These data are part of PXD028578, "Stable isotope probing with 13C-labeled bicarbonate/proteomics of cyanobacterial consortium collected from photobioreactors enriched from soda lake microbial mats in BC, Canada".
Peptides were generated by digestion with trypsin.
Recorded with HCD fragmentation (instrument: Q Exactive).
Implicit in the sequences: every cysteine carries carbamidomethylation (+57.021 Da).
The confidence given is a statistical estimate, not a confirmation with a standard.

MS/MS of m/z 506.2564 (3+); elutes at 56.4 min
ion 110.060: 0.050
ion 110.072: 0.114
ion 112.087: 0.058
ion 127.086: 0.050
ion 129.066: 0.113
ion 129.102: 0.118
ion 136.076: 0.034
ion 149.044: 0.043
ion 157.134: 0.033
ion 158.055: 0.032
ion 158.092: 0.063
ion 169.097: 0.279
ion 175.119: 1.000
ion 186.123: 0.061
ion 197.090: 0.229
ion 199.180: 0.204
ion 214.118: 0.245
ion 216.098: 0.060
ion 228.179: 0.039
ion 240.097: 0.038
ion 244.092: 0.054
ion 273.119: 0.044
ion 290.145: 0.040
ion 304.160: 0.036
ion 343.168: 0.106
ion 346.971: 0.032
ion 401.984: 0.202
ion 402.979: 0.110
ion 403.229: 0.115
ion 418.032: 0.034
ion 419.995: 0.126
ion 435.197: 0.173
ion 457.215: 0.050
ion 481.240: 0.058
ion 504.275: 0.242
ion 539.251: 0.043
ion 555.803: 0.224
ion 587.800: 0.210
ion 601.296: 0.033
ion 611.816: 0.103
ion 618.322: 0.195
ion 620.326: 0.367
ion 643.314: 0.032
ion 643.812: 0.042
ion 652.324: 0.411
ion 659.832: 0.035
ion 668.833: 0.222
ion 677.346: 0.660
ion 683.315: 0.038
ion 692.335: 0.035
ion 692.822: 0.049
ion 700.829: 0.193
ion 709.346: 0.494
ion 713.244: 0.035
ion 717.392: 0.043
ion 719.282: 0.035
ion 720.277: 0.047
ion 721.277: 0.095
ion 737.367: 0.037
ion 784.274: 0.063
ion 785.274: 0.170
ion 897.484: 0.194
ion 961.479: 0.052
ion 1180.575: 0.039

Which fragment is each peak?
ion	m/z
y1+	175.119
y12-CH4SO++	677.346
y12++	709.346
y11++	652.324
y11-CH4SO++	620.326
b2+	214.118
y4+	504.275
b2-NH3+	197.090
y10-CH4SO++	555.803
y10++	587.800
y5+	618.322
y12-NH3++	700.829
y3+	403.229
y1-NH3+	158.092
a2+	186.123
internal NT	216.098
immonium R-NH3	112.087
y8++	481.240
internal NE	244.092
y8+	961.479
internal NEGR	457.215
y2-NH3+	273.119
y6+	717.392
b5-NH3+	539.251
y11-NH3++	643.812
y2+	290.145
y5-NH3+	601.296
y11-H2O++	643.314

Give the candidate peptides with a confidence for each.
VNEGRPM[Oxidation]VNTIDR, probability 0.99

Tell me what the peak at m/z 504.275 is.
m/z 504.275 corresponds to y4+, i.e. the last 4 residues (TIDR), charge 1+.

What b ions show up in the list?
b2.